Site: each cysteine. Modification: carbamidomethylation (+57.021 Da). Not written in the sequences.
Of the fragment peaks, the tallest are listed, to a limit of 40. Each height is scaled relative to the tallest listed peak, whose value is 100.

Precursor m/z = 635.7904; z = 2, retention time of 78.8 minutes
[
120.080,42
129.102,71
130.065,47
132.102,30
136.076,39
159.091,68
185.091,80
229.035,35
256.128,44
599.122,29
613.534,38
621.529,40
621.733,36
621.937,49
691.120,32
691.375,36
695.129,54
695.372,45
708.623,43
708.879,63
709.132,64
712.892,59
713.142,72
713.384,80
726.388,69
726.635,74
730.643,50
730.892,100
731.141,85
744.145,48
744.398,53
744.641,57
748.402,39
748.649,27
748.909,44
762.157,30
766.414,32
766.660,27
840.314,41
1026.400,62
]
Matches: {"KSCYEDGWLI": "90%"}
Modified residues: only the fixed ones; Chemical formula: C57H83N13O18S; Calculated mass: 1269.5700 Da; Error: -2.9 ppm; Explained intensity: 12%; Bonds covered: 3 of 9; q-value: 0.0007; Protein match: Glycine cleavage system H protein, mitochondrial (GCSH, P23434); Precursor neutral mass: 1269.566 Da; Residues whose order the peaks leave open: K1-G7
Peaks accounted for: y1 at 132.102; b7 at 840.314; b8 at 1026.400; Imm-Y at 136.076; Imm-W at 159.091

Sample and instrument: The sample under study is from Homo sapiens. Conditions of this sample: material: frontal cortex; clinical group: Alzheimer's disease. enzyme=Lys-N. Instrument and fragmentation method: Orbitrap Eclipse, HCD.